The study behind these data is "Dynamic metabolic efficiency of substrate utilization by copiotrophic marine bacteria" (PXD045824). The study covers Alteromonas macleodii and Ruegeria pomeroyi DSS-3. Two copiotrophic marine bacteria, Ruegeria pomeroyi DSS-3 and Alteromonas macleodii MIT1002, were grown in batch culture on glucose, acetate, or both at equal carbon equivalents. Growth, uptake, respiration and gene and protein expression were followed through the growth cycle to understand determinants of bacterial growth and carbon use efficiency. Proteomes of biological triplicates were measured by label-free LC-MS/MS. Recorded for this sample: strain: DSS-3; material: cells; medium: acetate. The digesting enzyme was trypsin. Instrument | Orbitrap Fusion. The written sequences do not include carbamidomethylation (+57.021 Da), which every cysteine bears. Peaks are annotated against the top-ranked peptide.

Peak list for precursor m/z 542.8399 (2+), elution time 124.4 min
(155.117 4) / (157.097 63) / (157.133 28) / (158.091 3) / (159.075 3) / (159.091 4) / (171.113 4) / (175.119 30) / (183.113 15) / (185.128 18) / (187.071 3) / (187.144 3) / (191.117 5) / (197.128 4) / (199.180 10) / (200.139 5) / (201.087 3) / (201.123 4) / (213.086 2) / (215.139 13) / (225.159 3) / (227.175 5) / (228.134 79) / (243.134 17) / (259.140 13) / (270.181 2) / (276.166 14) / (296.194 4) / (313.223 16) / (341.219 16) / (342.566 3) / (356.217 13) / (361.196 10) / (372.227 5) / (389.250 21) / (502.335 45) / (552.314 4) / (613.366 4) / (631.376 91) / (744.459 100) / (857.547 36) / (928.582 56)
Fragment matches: y1 +R = 175.119, y2 +T = 276.166, y3 +I = 389.250, y4 +L = 502.335, y5 +E = 631.376, y6 +L = 744.459, y7 +L = 857.547, y8 +A = 928.582, b2 +GV = 157.097, b3 +A = 228.134, b4 +L = 341.219, y1-NH3 = 158.091, y2-NH3 = 259.140, y3-NH3 = 372.227, y5-H2O = 613.366, a3 = 200.139, a4 = 313.223, int. AL-CO = 157.133, int. VA = 171.113, int. AL = 185.128, int. IT-CO = 187.144, int. IT-H2O = 197.128, int. LL-CO = 199.180, int. IT = 215.139, int. LL = 227.175, int. LE = 243.134, int. LLE = 356.217
Candidates, best first:
1) GVALLELITR | firm
Modified residues: none | Elemental formula: C49H89N13O14 | Precursor error: +0.0 ppm | Bond coverage: 8 of 9 | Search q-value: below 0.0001 | From protein: Winged helix-turn-helix domain-containing protein (SPO3685, Q5LM79) | Position in protein: 31-40 | Organism: Ruegeria pomeroyi